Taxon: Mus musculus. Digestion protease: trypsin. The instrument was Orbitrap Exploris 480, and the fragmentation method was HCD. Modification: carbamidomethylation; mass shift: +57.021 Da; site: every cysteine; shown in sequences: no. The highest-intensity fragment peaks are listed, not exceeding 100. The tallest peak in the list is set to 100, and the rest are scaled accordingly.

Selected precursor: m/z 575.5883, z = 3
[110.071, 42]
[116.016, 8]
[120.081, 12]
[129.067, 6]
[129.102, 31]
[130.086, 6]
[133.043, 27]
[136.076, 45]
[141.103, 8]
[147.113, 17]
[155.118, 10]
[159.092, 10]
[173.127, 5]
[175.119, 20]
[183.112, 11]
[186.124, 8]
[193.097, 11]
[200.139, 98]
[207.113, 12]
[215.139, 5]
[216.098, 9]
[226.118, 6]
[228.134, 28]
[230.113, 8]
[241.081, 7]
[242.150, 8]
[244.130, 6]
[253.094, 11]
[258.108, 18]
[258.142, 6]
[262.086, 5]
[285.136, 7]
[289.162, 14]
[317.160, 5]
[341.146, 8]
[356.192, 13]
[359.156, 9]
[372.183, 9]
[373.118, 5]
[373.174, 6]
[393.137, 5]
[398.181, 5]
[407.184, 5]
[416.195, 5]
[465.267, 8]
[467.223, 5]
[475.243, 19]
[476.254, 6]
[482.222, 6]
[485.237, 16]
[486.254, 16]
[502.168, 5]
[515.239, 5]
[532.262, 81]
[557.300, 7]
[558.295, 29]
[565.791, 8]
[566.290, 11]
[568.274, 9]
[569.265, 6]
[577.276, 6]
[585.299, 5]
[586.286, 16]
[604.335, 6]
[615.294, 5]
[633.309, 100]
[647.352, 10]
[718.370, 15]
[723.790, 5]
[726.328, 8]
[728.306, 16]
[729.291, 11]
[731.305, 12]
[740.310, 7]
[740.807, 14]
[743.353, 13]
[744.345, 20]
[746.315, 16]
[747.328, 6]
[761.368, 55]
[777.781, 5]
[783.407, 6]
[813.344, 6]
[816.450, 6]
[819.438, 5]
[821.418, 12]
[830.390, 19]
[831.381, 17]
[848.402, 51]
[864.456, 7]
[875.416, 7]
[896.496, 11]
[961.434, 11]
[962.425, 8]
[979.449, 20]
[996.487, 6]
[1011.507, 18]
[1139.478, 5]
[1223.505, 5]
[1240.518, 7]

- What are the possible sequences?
  NIQETCMSQTGWNR
Match probability: 99%

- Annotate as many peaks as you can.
  175.12 y1; 289.16 y2; 475.24 y3; 532.26 y4; 633.31 y5; 317.16 y5 2+; 761.37 y6; 848.40 y7; 979.45 y8; 1139.48 y9; 1240.52 y10; 228.13 b2; 356.19 b3; 485.24 b4; 586.29 b5; 746.32 b6; 515.24 y4-NH3; 615.29 y5-H2O; 743.35 y6-H2O; 744.35 y6-NH3; 372.18 y6-H2O 2+; 830.39 y7-H2O; 831.38 y7-NH3; 416.20 y7-NH3 2+; 961.43 y8-H2O; 962.43 y8-NH3; 1223.51 y10-NH3; 740.31 y12-H2O 2+; 740.81 y12-NH3 2+; 467.22 b4-H2O; 568.27 b5-H2O; 569.27 b5-NH3; 728.31 b6-H2O; 729.29 b6-NH3; 200.14 a2; 216.10 int SQ; 230.11 int QT; 242.15 int IQ; 258.11 int QE; 262.09 int TC; 341.15 int QET-H2O; 359.16 int QET; 133.04 Imm-C(cam); 159.09 Imm-W

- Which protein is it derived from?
  Glucose-6-phosphate 1-dehydrogenase X (G6pdx, Q00612), residues 153 to 166.

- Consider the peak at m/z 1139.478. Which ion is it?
  The signal at m/z 1139.478 corresponds to y9, namely the last 9 residues (CMSQTGWNR), charge 1+.